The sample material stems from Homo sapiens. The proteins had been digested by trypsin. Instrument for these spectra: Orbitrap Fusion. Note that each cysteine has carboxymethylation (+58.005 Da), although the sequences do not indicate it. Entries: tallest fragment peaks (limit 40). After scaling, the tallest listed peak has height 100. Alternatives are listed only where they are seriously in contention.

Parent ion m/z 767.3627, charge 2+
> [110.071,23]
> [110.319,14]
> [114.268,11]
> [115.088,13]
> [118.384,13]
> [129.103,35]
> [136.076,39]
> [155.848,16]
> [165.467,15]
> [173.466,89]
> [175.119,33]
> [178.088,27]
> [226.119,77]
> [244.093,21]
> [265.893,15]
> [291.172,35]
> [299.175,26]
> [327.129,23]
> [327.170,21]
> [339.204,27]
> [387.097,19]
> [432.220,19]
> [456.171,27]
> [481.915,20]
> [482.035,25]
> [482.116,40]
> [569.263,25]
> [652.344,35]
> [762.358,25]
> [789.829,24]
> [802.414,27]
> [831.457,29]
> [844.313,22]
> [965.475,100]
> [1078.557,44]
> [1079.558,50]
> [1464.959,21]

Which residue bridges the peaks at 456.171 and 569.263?
gap=113.092; residue=leucine or isoleucine (L/I); residue mass=113.084

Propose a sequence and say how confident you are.
#1 DDPQLYQEIQER (secure)

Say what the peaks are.
175.119 (y1) | 432.220 (y3) | 802.414 (y6) | 965.475 (y7) | 1078.557 (y8) | 652.344 (y10++) | 456.171 (b4) | 569.263 (b5) | 339.204 (internal PQL) | 136.076 (immonium Y) | 1079.558 (y8 M+1)

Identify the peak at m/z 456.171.
The peak at m/z 456.171 comes from b4, that is, the first 4 residues (DDPQ), charge 1+.

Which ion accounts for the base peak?
That's y7 at m/z 965.475, in other words the last 7 residues (YQEIQER), charge 1+.